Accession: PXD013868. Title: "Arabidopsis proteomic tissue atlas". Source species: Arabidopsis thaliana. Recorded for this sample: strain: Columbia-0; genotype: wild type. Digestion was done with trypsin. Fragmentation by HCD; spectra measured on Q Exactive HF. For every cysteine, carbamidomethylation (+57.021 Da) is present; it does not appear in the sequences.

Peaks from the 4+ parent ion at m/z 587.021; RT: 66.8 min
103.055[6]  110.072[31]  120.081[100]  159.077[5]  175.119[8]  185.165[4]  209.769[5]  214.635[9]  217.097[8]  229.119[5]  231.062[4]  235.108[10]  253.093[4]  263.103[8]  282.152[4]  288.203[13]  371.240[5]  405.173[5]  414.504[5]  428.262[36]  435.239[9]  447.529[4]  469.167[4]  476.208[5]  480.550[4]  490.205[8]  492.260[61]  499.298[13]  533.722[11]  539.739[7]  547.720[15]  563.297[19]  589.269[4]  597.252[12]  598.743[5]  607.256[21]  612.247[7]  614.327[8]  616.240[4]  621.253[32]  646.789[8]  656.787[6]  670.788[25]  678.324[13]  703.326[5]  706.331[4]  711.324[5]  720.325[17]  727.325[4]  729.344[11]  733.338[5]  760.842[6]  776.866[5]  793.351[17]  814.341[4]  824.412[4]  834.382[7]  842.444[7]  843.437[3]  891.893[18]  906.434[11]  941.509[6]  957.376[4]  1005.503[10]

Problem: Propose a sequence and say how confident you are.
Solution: FDDTHLCNTHVVIDDAGM[Oxidation]IR - 0.99

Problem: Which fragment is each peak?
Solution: 110.07 immonium H; 120.08 immonium F; 175.12 y1; 229.12 int. ID; 231.06 int. DD; 235.11 a2; 263.10 b2; 282.15 y5^2+; 288.20 y2; 371.24 y3-CH4SO; 414.50 b10^3+; 428.26 y4-CH4SO; 435.24 y3; 447.53 b11^3+; 469.17 int. DDTH; 480.55 b12^3+; 492.26 y4; 499.30 y5-CH4SO; 563.30 y5; 612.25 b10-H2O^2+; 614.33 y6-CH4SO; 616.24 b5; 621.25 b10^2+; 670.79 b11^2+; 678.32 y6; 711.32 b12-H2O^2+; 720.33 b12^2+; 733.34 y19^3+; 776.87 b13^2+; 793.35 y7; 834.38 b14^2+; 891.89 b15^2+; 906.43 y8; 941.51 y9-CH4SO; 1005.50 y9

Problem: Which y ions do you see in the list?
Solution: y1, y2, y3, y4, y5, y6, y7, y8, y9 and y19.

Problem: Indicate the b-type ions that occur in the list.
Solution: b2, b5, b10, b11, b12, b13, b14 and b15.